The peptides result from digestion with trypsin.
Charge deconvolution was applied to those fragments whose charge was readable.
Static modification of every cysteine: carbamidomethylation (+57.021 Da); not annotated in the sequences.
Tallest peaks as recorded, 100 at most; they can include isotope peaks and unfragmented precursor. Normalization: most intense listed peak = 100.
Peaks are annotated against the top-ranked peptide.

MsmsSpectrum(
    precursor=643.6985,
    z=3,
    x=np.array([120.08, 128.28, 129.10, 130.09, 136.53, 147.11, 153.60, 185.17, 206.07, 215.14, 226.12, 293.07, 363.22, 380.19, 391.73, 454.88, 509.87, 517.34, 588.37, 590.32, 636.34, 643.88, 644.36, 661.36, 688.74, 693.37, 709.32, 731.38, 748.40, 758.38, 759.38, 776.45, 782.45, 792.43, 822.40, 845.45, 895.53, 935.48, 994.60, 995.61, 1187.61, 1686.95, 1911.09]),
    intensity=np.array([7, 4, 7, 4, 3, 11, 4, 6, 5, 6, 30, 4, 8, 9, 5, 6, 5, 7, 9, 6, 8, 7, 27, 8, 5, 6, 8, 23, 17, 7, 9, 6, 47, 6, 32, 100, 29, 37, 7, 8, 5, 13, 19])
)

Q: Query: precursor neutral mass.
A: The value is 1928.074 Da, the product of (m/z − 1.00728) and 3.

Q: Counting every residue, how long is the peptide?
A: 18 amino acid residues.

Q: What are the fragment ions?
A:
782.45  y8
935.48  b8
822.40  b7
226.12  b4^2
895.53  y9
1686.95  y16
147.11  y1
380.19  b3
588.37  y6
363.22  y7^2
709.32  b6
994.60  y10
517.34  y5
129.10  y1-H2O
215.14  a2
391.73  y8^2
130.09  y1-NH3

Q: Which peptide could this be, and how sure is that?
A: ELHAEELLVLGHASLGLK
Confidence: 99%
Alternative assignments: none close

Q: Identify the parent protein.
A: Uncharacterized protein LOC113506598 (LOC113506598, A0A7E5WYH3, Trichoplusia ni), residues 215 to 232.

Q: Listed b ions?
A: b3, b4, b6, b7 and b8.